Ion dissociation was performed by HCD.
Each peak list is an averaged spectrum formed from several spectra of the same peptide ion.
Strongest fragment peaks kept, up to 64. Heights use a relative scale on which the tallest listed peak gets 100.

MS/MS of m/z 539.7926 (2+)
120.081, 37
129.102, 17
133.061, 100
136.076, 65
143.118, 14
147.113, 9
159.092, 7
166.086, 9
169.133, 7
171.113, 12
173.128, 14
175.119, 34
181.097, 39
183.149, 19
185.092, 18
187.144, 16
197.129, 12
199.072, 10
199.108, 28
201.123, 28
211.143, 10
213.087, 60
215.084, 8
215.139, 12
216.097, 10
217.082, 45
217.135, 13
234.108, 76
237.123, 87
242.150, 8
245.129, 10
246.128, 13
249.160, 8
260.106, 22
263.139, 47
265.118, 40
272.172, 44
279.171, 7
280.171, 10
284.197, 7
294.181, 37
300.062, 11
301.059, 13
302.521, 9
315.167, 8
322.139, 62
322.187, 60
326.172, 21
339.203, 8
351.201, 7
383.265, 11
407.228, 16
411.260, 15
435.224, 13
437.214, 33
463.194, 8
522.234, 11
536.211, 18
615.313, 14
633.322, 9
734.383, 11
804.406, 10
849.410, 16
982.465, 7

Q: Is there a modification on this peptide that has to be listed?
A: None.

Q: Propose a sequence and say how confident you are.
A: TYGLPTIVTN, probability 99%

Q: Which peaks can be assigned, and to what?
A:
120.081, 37 n/a
129.102, 17 n/a
133.061, 100 y1+
136.076, 65 immonium Y
143.118, 14 n/a
147.113, 9 n/a
159.092, 7 n/a
166.086, 9 n/a
169.133, 7 n/a
171.113, 12 n/a
173.128, 14 n/a
175.119, 34 n/a
181.097, 39 n/a
183.149, 19 n/a
185.092, 18 n/a
187.144, 16 n/a
197.129, 12 n/a
199.072, 10 n/a
199.108, 28 n/a
201.123, 28 n/a
211.143, 10 n/a
213.087, 60 n/a
215.084, 8 n/a
215.139, 12 n/a
216.097, 10 y2-H2O+
217.082, 45 y2-NH3+
217.135, 13 n/a
234.108, 76 y2+
237.123, 87 a2+
242.150, 8 n/a
245.129, 10 n/a
246.128, 13 n/a
249.160, 8 n/a
260.106, 22 n/a
263.139, 47 n/a
265.118, 40 b2+
272.172, 44 n/a
279.171, 7 n/a
280.171, 10 n/a
284.197, 7 n/a
294.181, 37 n/a
300.062, 11 n/a
301.059, 13 n/a
302.521, 9 n/a
315.167, 8 y3-H2O+
322.139, 62 b3+
322.187, 60 n/a
326.172, 21 n/a
339.203, 8 n/a
351.201, 7 n/a
383.265, 11 n/a
407.228, 16 a4+
411.260, 15 int PTIV
435.224, 13 b4+
437.214, 33 n/a
463.194, 8 n/a
522.234, 11 n/a
536.211, 18 n/a
615.313, 14 b6-H2O+
633.322, 9 b6+
734.383, 11 n/a
804.406, 10 n/a
849.410, 16 n/a
982.465, 7 n/a

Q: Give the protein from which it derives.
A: dTDP-glucose 4,6-dehydratase 1 (rfbB, P37759), residues 184 to 193.

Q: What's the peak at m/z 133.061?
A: m/z 133.061 = y1+; the last residue (N), charge 1+.

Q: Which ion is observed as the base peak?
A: m/z 133.061, ion y1+, the last residue (N), charge 1+.

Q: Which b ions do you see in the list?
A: b2, b3, b4 and b6.